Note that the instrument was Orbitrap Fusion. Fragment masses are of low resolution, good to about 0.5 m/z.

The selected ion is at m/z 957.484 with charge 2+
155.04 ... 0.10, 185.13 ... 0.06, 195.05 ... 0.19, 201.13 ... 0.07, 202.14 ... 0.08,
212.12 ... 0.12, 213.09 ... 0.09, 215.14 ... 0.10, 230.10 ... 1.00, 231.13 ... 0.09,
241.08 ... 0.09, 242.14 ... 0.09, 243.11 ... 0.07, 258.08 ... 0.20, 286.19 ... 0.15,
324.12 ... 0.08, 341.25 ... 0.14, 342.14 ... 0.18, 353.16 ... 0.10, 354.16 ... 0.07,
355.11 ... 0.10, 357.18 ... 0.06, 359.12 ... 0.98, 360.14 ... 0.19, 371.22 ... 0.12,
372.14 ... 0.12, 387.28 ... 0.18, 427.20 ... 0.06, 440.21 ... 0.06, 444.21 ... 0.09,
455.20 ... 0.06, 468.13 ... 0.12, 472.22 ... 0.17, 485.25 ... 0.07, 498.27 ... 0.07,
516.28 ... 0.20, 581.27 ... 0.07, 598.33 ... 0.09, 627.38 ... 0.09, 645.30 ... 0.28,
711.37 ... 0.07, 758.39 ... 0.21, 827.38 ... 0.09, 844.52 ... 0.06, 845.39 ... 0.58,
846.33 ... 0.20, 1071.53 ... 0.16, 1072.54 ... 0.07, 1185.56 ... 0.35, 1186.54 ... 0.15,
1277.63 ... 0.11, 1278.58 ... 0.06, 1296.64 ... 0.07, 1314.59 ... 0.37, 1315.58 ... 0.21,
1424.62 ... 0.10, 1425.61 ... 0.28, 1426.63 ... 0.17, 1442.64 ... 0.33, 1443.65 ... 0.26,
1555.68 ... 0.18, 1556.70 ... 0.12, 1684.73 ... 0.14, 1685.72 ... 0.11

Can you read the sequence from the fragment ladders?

At charge 2+, a precursor m/z of 957.484 gives a neutral mass of 1912.953 Da.

y series | from C-terminus | start H2O + H+ (19.018):
y ion 155.04: +136.02 = unidentified residues
y ion 286.19: +131.15 = M
y ion 387.28: +101.09 = T
y ion 516.28: +129.00 = E
y ion 645.30: +129.02 = E
y ion 758.39: +113.09 = L/I
y ion 845.39: +87.00 = S
y ion 1071.53: +226.14 = possibly E + P, or L/I + L/I (order not shown)
y ion 1185.56: +114.03 = N
y ion 1314.59: +129.03 = E
y ion 1442.64: +128.05 = K/Q
y ion 1555.68: +113.04 = L/I
y ion 1684.73: +129.05 = E
Difference between MH+ and the last y ion: 229.23 = possibly D + N, or K/Q + T (order not shown)

From a start of one proton (1.007), the b ions read from the N-terminal end:
b2 230.10: +229.09 = possibly D + N, or K/Q + T (order not shown)
b3 359.12: +129.02 = E
b4 472.22: +113.10 = L/I

From these steps alone: [229.09]EL(K/Q)EN[226.14]SLEETM[136.02]. Each L may be isoleucine.

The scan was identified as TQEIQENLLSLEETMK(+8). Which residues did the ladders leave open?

The gap of 229.09 is TQ, calculated 229.106.
The gap of 226.14 is LL, calculated 226.168.
The gap of 136.02 is K(+8), calculated 136.109.
Total: 1912.954 Da calculated, 1912.953 Da from the precursor.

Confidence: near certain, 99%
Fragment matches: {"230.10": "b2", "359.12": "b3", "845.39": "y7", "1314.59": "y11", "1185.56": "y10", "1442.64": "y12", "645.30": "y5", "1425.61": "y12-17", "1443.65": "y12 iso1", "1315.58": "y11 iso1", "758.39": "y6", "516.28": "y4", "846.33": "y7 iso1", "360.14": "b3 iso1", "342.14": "b3-17", "1555.68": "y13", "387.28": "y3", "472.22": "b4", "1426.63": "y12-17 iso1", "1071.53": "y9", "1186.54": "y10 iso1", "286.19": "y2", "341.25": "b3-18", "1684.73": "y14", "1556.70": "y13 iso1", "212.12": "b2-18", "1685.72": "y14 iso1", "155.04": "y1", "1424.62": "y12-18", "827.38": "y7-18", "444.21": "a4", "202.14": "a2", "498.27": "y4-18", "711.37": "b6-18", "1296.64": "y11-18", "1072.54": "y9 iso1", "455.20": "b4-17"}